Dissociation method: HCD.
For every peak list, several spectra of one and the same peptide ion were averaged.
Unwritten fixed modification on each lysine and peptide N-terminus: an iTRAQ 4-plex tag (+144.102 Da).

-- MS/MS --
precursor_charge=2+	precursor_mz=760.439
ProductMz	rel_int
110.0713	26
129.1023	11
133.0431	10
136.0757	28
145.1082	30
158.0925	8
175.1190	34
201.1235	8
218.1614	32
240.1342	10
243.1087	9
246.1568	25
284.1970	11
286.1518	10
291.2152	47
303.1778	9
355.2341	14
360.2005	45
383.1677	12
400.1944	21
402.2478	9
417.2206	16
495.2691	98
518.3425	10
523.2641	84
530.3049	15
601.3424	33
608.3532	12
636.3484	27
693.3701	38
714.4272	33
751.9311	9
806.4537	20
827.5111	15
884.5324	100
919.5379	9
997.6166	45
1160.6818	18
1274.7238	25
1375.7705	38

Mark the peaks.
| m/z | ion |
|---|---|
| 175.1190 | y1 +R |
| 303.1778 | y2 +Q |
| 417.2206 | y3 +N |
| 530.3049 | y4 +I |
| 601.3424 | y5 +A |
| 714.4272 | y6 +L |
| 827.5111 | y7 +L |
| 884.5324 | y8 +G |
| 997.6166 | y9 +L |
| 1160.6818 | y10 +Y |
| 1274.7238 | y11 +N |
| 246.1568 | b1 +T |
| 360.2005 | b2 +N |
| 523.2641 | b3 +Y |
| 636.3484 | b4 +L |
| 693.3701 | b5 +G |
| 806.4537 | b6 +L |
| 919.5379 | b7 +L |
| 158.0925 | y1-NH3 |
| 286.1518 | y2-NH3 |
| 400.1944 | y3-NH3 |
| 218.1614 | a1 |
| 495.2691 | a3 |
| 608.3532 | a4 |
| 751.9311 | prec-NH3++ |
| 243.1087 | internal-NQ |
| 284.1970 | internal-LGL |
| 355.2341 | internal-GLLA |
| 136.0757 | Y immonium |
| 145.1082 | intact tag |

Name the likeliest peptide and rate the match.
TNYLGLLAINQR
Conf.: 0.99

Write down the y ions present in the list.
y1, y2, y3, y4, y5, y6, y7, y8, y9, y10 and y11.